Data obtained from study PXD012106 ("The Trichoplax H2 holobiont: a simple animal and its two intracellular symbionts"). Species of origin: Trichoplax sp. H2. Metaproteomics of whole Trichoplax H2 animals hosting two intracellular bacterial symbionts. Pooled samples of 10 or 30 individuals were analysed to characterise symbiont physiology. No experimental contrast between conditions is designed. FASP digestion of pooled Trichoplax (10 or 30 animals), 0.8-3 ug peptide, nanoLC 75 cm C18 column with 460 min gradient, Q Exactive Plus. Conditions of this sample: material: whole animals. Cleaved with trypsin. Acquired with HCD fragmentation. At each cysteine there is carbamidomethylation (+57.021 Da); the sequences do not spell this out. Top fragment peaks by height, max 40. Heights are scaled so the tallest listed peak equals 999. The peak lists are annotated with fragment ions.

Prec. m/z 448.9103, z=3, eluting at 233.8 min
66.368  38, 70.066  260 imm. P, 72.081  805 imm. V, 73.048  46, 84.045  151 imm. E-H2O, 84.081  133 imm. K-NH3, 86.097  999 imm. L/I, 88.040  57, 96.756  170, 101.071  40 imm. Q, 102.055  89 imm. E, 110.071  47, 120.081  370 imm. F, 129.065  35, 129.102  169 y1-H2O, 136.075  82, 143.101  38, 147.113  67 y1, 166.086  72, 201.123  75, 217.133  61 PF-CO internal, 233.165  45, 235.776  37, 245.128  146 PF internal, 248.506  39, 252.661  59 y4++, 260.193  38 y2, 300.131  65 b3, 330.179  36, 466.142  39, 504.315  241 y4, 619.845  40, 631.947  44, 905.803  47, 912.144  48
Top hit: NGQEEALVPFLK
Match confidence: 90%
Next best: none in contention
Modifications: none | Elemental formula: C61H97N15O19 | Calculated monoisotopic mass: 1343.7085 Da | Precursor error: +0.4 ppm | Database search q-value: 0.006 | Source protein: Cytosol aminopeptidase domain-containing protein (TRIADDRAFT_28416, B3S3I1) | Location: 88-99 | Neutral mass: 1343.709 Da | Stretches of unproven order: N1-Q3, E4-V8, P9-F10